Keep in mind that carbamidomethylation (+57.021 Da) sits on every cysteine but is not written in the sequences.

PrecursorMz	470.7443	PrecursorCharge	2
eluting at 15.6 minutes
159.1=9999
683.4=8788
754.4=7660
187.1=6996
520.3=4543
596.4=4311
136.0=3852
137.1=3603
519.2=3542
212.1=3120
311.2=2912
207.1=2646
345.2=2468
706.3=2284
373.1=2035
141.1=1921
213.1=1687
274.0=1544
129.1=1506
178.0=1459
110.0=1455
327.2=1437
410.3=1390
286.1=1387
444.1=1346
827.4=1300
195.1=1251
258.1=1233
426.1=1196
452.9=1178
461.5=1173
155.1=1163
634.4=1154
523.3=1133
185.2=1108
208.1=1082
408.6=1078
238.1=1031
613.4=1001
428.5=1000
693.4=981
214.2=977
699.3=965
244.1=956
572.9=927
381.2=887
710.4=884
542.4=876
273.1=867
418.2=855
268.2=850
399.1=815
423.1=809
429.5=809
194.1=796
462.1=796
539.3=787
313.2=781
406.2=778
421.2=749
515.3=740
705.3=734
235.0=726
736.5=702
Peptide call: DAASGEVVGK(+8.01) (confidence 99%)
Molecular formula: C32[13C]6H65N9[15N]2O16
Cleavages seen: 8 of 9
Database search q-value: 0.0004
Organism: Homo sapiens
Measured neutral mass: 939.474 Da
Residues whose order the peaks leave open: D1-A2
Fragment assignments: {"y1": 155.1, "a2": 159.1, "b2": 187.1, "y2-H2O": 194.1, "y2-NH3": 195.1, "y2": 212.1, "b3": 258.1, "y3": 311.2, "b4-H2O": 327.2, "b4": 345.2, "y4": 410.3, "y5": 539.3, "y6": 596.4, "y7": 683.4, "y8-H2O": 736.5, "y8": 754.4}

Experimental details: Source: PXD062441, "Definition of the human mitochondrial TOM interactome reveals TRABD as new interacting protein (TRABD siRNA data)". The sample comes from Homo sapiens. Recorded for this sample: strain: HEK293 Flp-In T-REx; material: whole cell lysate; medium: SILAC DMEM high glucose with 10% dialyzed FBS; time: 72 h after siRNA transfection; silac mix: TRABD siRNA versus non-targeting siRNA. Digested with trypsin. Mass spectrometer: Orbitrap Ascend. Fragmentation method: HCD. Fragment m/z values are accurate only to about 0.5.